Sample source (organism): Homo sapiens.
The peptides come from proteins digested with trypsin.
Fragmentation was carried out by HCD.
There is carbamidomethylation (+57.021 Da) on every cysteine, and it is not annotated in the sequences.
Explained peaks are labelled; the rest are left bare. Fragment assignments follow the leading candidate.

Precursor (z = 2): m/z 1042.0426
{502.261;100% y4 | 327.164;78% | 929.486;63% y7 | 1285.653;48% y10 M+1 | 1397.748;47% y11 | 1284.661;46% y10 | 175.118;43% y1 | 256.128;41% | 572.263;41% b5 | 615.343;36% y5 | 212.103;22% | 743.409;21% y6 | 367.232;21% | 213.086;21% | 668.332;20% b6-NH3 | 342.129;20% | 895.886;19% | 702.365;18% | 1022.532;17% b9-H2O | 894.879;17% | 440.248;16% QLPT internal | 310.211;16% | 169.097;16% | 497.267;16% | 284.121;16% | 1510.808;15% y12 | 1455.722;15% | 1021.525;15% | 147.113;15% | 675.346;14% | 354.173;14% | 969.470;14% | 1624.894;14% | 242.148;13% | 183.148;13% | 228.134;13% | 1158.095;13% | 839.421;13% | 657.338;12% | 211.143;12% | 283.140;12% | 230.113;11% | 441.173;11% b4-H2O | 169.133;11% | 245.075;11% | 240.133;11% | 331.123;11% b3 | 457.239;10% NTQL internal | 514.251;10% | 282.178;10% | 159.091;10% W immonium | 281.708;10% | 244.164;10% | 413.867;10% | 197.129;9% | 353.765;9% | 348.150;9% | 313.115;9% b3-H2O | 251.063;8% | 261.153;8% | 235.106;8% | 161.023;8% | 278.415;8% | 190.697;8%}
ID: DNTQLLINQLWQLPTER as its M+1 isotope
Conf.: more likely than not, 70%
Competing matches: DNTQLLIN[+0.9840]QLWQLPTER (less likely, 10%); DNTQLLINQ[+0.9840]LWQLPTER (less likely, 5%)
Protein: Ribosome biogenesis regulatory protein homolog (RRS1, Q15050) | Protein positions: 67-83 | Taxon: Homo sapiens | Neutral mass: 2082.071 Da (M+1 peak)